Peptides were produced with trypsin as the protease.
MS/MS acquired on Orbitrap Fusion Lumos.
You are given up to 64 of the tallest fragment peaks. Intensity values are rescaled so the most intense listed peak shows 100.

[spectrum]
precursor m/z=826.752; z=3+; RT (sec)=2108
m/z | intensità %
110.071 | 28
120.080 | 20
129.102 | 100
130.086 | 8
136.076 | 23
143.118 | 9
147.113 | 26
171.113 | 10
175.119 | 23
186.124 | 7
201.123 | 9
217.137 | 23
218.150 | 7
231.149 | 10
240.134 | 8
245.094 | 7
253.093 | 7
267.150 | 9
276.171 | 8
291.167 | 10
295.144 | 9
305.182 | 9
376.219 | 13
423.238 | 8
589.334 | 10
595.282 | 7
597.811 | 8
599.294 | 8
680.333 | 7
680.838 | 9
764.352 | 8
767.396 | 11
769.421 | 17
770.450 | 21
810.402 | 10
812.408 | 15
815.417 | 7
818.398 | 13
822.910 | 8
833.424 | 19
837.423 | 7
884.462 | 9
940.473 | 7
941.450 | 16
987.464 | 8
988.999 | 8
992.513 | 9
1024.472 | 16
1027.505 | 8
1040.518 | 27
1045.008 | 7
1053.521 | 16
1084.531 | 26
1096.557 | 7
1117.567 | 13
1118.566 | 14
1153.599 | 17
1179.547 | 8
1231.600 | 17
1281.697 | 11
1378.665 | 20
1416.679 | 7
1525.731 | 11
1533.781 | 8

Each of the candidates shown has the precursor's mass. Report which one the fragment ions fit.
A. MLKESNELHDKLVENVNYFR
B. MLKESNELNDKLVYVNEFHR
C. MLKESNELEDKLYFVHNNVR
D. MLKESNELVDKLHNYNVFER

Answer A: MLKESNELHDKLVENVNYFR. The b and y ions that match come to 12 for A, 6 for B, 7 for C and 8 for D.

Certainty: near certain
Explained peaks:
- 110.071: H immonium
- 120.080: F immonium
- 136.076: Y immonium
- 175.119: y1
- 217.137: a2
- 599.294: y4
- 767.396: y12 2+
- 812.408: y6
- 815.417: y13-NH3 2+
- 941.450: y7
- 988.999: y16 2+
- 1040.518: y8
- 1045.008: y17-NH3 2+
- 1053.521: y17 2+
- 1117.567: y18 2+
- 1153.599: y9
- 1179.547: b10-H2O
- 1281.697: y10
- 1533.781: y12
Likely also present: KFFFGSSTYNVASAK [z=2] - y1 147.113, y2 218.150, b2 276.171, y3 305.182, y4 376.219, b3 423.238, y6 589.334, y9 940.473, y10 1027.505, y11 1084.531, y12 1231.600, y13 1378.665, y14 1525.731